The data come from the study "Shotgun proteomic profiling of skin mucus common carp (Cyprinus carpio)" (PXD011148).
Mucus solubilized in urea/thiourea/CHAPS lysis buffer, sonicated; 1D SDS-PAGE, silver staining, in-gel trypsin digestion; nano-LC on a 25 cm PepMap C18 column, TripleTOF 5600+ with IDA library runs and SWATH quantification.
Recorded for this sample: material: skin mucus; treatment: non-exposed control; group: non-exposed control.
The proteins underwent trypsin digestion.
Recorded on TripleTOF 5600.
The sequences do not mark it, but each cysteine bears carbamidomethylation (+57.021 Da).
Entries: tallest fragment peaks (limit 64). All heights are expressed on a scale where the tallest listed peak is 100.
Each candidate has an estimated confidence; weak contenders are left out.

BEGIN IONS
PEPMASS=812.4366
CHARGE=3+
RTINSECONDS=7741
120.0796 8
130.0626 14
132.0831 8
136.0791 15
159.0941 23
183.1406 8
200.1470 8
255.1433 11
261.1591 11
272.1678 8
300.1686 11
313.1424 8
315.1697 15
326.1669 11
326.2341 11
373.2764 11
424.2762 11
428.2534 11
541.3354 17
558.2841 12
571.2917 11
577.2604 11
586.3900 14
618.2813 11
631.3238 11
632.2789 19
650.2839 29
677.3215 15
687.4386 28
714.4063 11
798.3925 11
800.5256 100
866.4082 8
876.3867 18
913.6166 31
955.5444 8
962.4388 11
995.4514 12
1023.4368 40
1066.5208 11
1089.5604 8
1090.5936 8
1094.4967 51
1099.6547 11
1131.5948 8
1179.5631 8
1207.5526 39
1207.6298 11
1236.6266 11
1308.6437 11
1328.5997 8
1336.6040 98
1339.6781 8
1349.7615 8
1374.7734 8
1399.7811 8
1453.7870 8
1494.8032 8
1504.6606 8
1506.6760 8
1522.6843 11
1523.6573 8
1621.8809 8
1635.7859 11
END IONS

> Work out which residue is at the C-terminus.
It is lysine (K).

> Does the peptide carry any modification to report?
Yes, this peptide carries cyclisation to pyroglutamate on the N-terminus.

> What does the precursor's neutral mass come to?
Result 2434.288 Da; calc: (m/z − 1.00728) × 3.

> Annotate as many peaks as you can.
120.0796 = imm. F; 159.0941 = imm. W; 300.1686 = int WL; 373.2764 = y3; 541.3354 = y9-H2O 2+; 586.3900 = y5; 632.2789 = b7-H2O; 650.2839 = b7; 687.4386 = y6; 800.5256 = y7; 866.4082 = b16-NH3 2+; 876.3867 = b9; 913.6166 = y8; 995.4514 = a10; 1023.4368 = b10; 1094.4967 = b11; 1207.5526 = b12; 1336.6040 = b13; 1504.6606 = b14-H2O; 1522.6843 = b14; 1635.7859 = b15

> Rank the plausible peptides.
[Gln->pyro-Glu]-QVGGTSHPEFALEWLITNVILK
Estimated confidence: very strong, 99%
Close rivals: none close

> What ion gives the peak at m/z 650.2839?
mz=650.2839; ion=b7; description=the first 7 residues (QVGGTSH), charge 1+

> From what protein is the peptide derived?
Collagen alpha-6(VI) chain-like isoform X1 (LOC109105449, A0A9Q9YTD8), residues 2436 to 2457 (not unique: other genes encoding it, 11).

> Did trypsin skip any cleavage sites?
No missed cleavages.